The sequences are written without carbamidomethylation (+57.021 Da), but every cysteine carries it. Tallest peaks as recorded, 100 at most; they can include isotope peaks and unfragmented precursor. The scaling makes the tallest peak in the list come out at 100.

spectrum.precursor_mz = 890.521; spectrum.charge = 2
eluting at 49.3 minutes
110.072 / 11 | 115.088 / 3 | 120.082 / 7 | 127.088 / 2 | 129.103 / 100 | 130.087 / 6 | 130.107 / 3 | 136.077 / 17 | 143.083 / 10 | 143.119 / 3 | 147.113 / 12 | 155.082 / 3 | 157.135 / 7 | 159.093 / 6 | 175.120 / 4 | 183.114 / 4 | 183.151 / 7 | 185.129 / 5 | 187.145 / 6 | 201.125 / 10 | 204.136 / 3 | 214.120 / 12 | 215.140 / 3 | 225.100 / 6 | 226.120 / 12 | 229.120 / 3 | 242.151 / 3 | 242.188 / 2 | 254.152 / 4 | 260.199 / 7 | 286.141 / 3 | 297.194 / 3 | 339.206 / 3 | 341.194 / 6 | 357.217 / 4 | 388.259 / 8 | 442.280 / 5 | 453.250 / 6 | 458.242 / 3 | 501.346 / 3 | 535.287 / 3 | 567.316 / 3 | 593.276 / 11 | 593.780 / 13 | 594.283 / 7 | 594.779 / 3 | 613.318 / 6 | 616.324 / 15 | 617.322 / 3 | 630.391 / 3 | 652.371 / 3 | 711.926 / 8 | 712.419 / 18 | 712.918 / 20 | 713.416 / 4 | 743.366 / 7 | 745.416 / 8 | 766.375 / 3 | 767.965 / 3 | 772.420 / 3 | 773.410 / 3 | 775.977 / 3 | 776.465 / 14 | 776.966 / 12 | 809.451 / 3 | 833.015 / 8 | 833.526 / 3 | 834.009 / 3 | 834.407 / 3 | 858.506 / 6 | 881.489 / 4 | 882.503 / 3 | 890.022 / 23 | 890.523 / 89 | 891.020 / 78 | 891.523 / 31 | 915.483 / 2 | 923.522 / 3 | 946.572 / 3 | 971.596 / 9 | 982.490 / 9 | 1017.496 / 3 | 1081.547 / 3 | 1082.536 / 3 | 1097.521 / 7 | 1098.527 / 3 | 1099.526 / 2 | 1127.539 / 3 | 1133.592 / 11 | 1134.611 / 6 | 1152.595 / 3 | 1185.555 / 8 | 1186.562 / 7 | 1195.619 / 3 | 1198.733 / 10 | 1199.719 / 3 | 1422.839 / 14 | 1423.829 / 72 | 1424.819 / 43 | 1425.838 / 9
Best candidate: DLKPQNLLIN(deam)ELGAIK
Posterior probability: 99%
Next best: none
Chemical formula: C80H138N20O25
Matched intensity: 57%
Backbone bonds with an ion: 12 of 15
From protein: Cyclin-dependent kinase 3 (CDK3, Q00526)
Position in protein: 127-142
Neutral mass: 1779.027 Da
Order not shown by the fragments: P4-Q5, N6-L7, G13-A14
Annotation:
129.103: y1-H2O+
130.087: y1-NH3+
130.107: y1-H2O+ 13C
147.113: y1+
201.125: a2+
229.120: b2+
242.151: internal-LGA
242.188: y2-H2O+
260.199: y2+
339.206: b3-H2O+
357.217: b3+
388.259: y4+
453.250: internal-PQNL
501.346: y5+
567.316: b10-NH3++
630.391: y6+
712.419: y13++
712.918: y13++ 13C
713.416: y13++ 13C2
745.416: y7+
767.965: y14-NH3++
776.465: y14++
776.966: y14++ 13C
809.451: b7+
833.015: y15++
858.506: y8+
890.523: prec++
891.020: prec++ 13C
891.523: prec++ 13C2
971.596: y9+
1198.733: y11+
1423.829: y13+

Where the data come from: Organism(s): Homo sapiens. The proteins had been digested by trypsin. These are HCD spectra.